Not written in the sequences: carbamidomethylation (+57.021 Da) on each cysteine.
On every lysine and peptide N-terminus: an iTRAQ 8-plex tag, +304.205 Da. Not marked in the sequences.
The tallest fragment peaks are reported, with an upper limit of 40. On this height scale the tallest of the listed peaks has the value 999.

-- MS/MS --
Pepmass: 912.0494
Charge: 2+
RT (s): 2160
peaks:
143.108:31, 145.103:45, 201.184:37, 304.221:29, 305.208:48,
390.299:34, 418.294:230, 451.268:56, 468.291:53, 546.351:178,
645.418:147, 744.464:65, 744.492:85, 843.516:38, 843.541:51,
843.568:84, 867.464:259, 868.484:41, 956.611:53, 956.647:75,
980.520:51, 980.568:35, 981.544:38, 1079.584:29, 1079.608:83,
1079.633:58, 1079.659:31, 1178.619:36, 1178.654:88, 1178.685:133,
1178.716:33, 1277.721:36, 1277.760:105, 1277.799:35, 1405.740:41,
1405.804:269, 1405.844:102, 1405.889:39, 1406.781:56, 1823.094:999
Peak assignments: [(468.291, "y4"), (867.464, "y9"), (980.568, "y10 +L"), (1079.633, "y11 +V"), (1178.685, "y12 +V"), (1277.760, "y13 +V"), (1405.804, "y14 +Q"), (418.294, "b1 +I"), (546.351, "b2 +Q"), (645.418, "b3 +V"), (744.492, "b4 +V"), (843.568, "b5 +V"), (956.647, "b6 +L"), (451.268, "y4-NH3"), (390.299, "a1"), (1823.094, "prec")]
Top candidate: IQVVVLPGASSPPVR
Conf.: 0.99
Mods: only the fixed ones | Theoretical neutral mass: 1822.0983 Da | Mass error: -7.7 ppm | Backbone bonds with an ion: 7 of 14 | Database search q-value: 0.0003 | Protein: Heparan sulfate proteoglycan 2 (HSPG2, A0ABI8AJX6) | Residues: 2055-2069 | Taxon: Felis catus | Order not shown by the fragments: P7-S11, P12-R15

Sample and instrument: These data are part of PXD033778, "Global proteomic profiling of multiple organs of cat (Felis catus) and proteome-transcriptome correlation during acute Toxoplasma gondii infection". Organism of origin: Felis catus. Conditions of this sample: time: 7 days post-infection. Digest: trypsin. Data were collected on TripleTOF 5600.